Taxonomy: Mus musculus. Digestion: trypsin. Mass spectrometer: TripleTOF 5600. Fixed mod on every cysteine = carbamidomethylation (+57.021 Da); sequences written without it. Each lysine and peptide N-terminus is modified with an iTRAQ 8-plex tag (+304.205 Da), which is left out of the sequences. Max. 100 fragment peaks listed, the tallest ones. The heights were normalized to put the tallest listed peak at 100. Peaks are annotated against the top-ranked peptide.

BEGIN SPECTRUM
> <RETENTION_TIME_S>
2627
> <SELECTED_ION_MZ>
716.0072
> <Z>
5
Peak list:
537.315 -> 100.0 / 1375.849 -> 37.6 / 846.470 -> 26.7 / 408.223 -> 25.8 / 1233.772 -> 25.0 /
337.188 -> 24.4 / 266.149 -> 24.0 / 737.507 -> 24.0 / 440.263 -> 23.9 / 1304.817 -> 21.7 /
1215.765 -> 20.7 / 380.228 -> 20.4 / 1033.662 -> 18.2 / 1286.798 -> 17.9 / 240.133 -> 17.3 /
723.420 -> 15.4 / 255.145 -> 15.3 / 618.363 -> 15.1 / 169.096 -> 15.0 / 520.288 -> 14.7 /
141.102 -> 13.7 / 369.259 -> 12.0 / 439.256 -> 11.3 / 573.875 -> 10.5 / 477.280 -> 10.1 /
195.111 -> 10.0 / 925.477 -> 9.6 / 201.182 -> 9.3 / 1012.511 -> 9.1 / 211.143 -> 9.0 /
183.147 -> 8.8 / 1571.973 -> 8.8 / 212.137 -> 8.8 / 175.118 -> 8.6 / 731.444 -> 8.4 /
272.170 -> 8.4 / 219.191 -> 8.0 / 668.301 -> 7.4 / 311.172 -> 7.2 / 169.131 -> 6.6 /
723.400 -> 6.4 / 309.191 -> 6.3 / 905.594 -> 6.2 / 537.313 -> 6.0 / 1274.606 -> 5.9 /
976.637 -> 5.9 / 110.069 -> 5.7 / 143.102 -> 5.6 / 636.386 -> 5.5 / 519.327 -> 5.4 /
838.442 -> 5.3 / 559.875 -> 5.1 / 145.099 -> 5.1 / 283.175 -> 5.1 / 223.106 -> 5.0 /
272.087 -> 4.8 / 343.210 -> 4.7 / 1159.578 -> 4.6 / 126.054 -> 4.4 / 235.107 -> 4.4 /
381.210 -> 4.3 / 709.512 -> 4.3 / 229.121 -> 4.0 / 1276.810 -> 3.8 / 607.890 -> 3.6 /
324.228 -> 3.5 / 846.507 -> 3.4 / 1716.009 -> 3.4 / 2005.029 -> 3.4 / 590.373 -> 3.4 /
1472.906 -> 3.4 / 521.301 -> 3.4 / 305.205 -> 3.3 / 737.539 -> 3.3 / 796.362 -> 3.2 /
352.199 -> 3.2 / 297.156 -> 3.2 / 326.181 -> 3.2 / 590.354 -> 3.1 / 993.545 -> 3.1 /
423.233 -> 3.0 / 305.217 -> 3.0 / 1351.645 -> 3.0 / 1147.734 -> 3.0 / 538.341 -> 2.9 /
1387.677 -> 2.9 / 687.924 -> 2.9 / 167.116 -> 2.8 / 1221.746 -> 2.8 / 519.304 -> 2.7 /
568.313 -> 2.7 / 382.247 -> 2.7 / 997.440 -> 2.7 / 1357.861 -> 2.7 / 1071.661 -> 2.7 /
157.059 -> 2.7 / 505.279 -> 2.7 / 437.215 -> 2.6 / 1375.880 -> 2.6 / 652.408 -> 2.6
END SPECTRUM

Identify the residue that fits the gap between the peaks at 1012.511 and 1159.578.
Observed difference: 147.067. Matching residue: phenylalanine (F). Residue mass: 147.068.

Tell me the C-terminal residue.
Arginine (R).

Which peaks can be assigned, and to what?
175.12: y1+ +R
272.17: y2+ +P
343.21: y3+ +A
440.26: y4+ +P
537.32: y5+ +P
636.39: y6+ +V
723.42: y7+ +S
838.44: y8+ +D
925.48: y9+ +S
1012.51: y10+ +S
1159.58: y11+ +F
1274.61: y12+ +D
1387.68: y13+ +L
2005.03: y20+
737.51: b1+ +K
369.26: b1++
905.59: b3+ +PA
976.64: b4+ +A
1033.66: b5+ +G
573.88: b6++ +L
1233.77: b7+ +S
1304.82: b8+ +A
1375.85: b9+ +A
1472.91: b10+ +P
1571.97: b11+ +V
255.15: y2-NH3+
326.18: y3-NH3+
423.23: y4-NH3+
520.29: y5-NH3+
1215.77: b7-H2O+
1286.80: b8-H2O+
1357.86: b9-H2O+
709.51: a1+
141.10: internal PA-CO
167.12: internal PP-CO
169.10: internal PA
195.11: internal PP
211.14: internal PL
235.11: internal FS
240.13: internal PAA
266.15: internal PPA
297.16: internal PAAG
311.17: internal PAAA
324.23: internal PLL
337.19: internal PPAA
408.22: internal PPAAA
439.26: internal PLLD
505.28: internal PPAAAP

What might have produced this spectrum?
1) KPAAGLSAAPVPPAAAPLLDFSSDSVPPAPR - 0.99

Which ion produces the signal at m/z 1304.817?
m/z 1304.817 is due to b8+, that is, the first 8 residues (KPAAGLSA), charge 1+.

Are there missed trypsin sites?
Missed sites: 0.

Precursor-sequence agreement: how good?
Computed m/z 716.0067, giving +0.7 ppm error.

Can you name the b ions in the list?
b1, b3, b4, b5, b6, b7, b8, b9, b10 and b11.